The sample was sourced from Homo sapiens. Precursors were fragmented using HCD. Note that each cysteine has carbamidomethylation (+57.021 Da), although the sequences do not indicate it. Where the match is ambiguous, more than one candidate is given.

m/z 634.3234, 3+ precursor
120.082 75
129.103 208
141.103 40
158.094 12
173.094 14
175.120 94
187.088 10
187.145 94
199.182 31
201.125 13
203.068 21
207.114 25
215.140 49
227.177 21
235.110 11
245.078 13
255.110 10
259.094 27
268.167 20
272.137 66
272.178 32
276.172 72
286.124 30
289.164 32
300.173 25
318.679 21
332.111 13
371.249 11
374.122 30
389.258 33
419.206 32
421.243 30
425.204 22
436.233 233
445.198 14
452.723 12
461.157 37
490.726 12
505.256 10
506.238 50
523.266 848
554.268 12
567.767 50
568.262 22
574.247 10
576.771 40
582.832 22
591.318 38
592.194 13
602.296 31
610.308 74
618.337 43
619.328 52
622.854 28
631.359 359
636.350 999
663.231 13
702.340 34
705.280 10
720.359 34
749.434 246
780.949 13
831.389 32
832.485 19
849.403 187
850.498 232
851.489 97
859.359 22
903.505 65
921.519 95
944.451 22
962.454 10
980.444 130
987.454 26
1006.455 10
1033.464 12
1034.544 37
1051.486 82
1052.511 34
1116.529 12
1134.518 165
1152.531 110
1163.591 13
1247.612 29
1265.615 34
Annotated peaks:
ion	m/z
y1 +R	175.120
y2 +N	289.164
y3 +F	436.233
y4 +S	523.266
y5 +L	636.350
y5^2+	318.679
y6 +I	749.434
y8 +AT	921.519
b2 +FK	276.172
b3 +L	389.258
b5 +SD	591.318
b6 +E	720.359
b7 +E	849.403
b7^2+	425.204
b8 +M	980.444
b8^2+	490.726
b9 +A	1051.486
b10 +T	1152.531
b10^2+	576.771
b11 +I	1265.615
y1-17	158.094
y2-17	272.137
y3-17	419.206
y4-18	505.256
y4-17	506.238
y5-18	618.337
y5-17	619.328
y8-18	903.505
y9-18	1034.544
y10-18	1163.591
b3-18	371.249
b7-18	831.389
b9-18	1033.464
b10-18	1134.518
b10-18^2+	567.767
b11-18	1247.612
AT internal	173.094
TI-28 internal	187.145
IL-28 internal	199.182
LS internal	201.125
SD internal	203.068
SF-28 internal	207.114
TI internal	215.140
IL internal	227.177
SF internal	235.110
DE internal	245.078
EE internal	259.094
SDE internal	332.111
DEE internal	374.122
LSDE internal	445.198
SDEE internal	461.157
immonium F	120.082
Putative peptide: FKLSDEEMATILSFNR - 95%
Modifications: none; Precursor error: +4.4 ppm; Intensity explained: 75%; Backbone bonds with an ion: 13 of 15; Order not fixed by the main ion series: F1-K2, S4-D5